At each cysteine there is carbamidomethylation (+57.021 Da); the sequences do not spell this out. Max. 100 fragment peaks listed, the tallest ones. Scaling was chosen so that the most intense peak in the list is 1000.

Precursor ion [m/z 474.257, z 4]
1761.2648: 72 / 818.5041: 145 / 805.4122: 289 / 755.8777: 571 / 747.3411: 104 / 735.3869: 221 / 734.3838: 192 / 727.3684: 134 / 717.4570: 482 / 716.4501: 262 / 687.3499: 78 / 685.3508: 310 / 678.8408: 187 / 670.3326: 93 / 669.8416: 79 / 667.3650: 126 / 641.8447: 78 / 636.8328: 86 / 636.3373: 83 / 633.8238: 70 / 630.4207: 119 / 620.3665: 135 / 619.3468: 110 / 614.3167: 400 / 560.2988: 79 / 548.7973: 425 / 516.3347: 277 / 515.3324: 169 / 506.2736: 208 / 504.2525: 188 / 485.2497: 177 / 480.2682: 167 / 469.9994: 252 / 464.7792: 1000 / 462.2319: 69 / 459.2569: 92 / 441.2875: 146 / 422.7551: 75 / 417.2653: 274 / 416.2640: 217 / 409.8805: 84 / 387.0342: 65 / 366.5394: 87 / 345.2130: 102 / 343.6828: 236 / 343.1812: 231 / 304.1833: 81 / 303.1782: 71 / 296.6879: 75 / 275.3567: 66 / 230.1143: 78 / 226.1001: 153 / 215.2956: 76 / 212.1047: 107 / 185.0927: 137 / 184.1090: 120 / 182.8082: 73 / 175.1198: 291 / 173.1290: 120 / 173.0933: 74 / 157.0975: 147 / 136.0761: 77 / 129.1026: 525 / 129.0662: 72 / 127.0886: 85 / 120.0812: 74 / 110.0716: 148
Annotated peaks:
175.1198 y1 +R
462.2319 y4 +SAE
422.7551 y7^2 +RLL
480.2682 y8^2 +D
548.7973 y9^2 +H
614.3167 y10^2 +M
409.8805 y10^3
678.8408 y11^2 +E
727.3684 y12^2 +P
485.2497 y12^3
755.8777 y13^2 +G
504.2525 y13^3
805.4122 y14^2 +V
441.2875 b5
669.8416 y11-18^2
670.3326 y11-17^2
469.9994 precursor-17^4
110.0716 Imm-H
Proposed peptides:
1. KGVVGPEMHDRLLSAER, probability 99%
Molecular formula: C80H136N26O25S | Cleavages seen: 10 of 16 | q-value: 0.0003 | Organism: Pogona vitticeps | Measured neutral mass: 1892.999 Da

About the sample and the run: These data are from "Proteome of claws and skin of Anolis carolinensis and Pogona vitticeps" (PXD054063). The study's record names Anolis carolinensis and Pogona vitticeps. The study tests whether genes linked to claws (hair keratin homologs and epidermal differentiation complex genes EDYM1 and EDCCs) are expressed as proteins in lizard claws. Claws or claw-bearing toes and skin of the green anole and bearded dragon were compared by shotgun proteomics. Sample details: material: back skin. Digestion of the proteins employed trypsin. Note that the data were acquired on Orbitrap Exploris 480 with HCD fragmentation.